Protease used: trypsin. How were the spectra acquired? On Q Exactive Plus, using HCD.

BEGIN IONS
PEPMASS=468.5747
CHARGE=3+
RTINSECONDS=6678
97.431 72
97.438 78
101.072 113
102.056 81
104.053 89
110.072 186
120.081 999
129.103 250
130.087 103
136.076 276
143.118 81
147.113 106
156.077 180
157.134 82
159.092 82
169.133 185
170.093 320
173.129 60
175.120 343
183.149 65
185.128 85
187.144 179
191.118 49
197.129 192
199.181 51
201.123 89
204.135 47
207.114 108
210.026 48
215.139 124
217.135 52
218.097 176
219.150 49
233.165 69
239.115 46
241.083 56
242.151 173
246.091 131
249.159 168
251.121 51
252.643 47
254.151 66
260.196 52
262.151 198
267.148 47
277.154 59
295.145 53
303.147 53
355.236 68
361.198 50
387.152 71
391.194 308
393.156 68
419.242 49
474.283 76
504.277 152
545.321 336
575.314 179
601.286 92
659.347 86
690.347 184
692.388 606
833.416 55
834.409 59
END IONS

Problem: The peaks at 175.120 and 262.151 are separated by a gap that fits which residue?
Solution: Delta = 87.031; match: serine (S) (residue mass 87.032).

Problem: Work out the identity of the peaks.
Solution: 175.120 is y1, 262.151 is y2, 391.194 is y3, 504.277 is y4, 252.643 is y4(2+), 575.314 is y5, 690.347 is y6, 215.139 is b2, 601.286 is b5, 197.129 is b2-H2O, 187.144 is a2, 387.152 is int QEE, 101.072 is Imm-Q, 102.056 is Imm-E

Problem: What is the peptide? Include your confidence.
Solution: TLQEEIDALESR
Estimated confidence: high